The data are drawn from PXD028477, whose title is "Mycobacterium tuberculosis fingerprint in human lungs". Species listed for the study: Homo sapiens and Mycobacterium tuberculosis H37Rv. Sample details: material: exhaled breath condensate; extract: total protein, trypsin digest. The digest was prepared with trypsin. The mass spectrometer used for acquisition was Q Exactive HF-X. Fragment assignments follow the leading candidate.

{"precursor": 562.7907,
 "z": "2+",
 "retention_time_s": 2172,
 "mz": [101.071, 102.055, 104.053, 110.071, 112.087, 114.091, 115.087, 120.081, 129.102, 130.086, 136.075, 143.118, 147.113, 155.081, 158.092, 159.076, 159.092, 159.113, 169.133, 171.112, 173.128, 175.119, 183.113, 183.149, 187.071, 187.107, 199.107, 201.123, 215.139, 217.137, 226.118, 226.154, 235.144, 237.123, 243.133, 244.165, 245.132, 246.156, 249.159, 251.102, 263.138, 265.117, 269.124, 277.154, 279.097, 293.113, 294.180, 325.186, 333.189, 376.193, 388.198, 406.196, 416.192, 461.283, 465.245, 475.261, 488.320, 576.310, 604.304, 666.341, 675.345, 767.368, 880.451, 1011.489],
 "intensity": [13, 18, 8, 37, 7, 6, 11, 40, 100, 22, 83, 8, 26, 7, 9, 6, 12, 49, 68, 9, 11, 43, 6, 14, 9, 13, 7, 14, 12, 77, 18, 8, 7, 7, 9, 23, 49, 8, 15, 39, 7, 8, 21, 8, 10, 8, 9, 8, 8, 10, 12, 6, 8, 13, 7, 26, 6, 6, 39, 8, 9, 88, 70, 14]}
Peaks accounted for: 175.119 (y1 +R); 376.193 (y3 +SN); 475.261 (y4 +V); 604.304 (y5 +E); 767.368 (y6 +Y); 880.451 (y7 +I); 1011.489 (y8 +M); 245.132 (b2 +LM); 158.092 (y1-NH3); 217.137 (a2); 406.196 (internal IYE); 102.055 (E immonium); 104.053 (M immonium); 112.087 (R-NH3 immonium); 136.075 (Y immonium)
Peptide call: LMIYEVSNR, 99%
Mods: none
Calculated mass: 1123.5696 Da
Precursor mass error: -2.4 ppm
Share of listed intensity explained: 41%
Cleavages seen: 7 of 8
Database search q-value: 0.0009
Measured neutral mass: 1123.567 Da
Order not fixed by the main ion series: S7-N8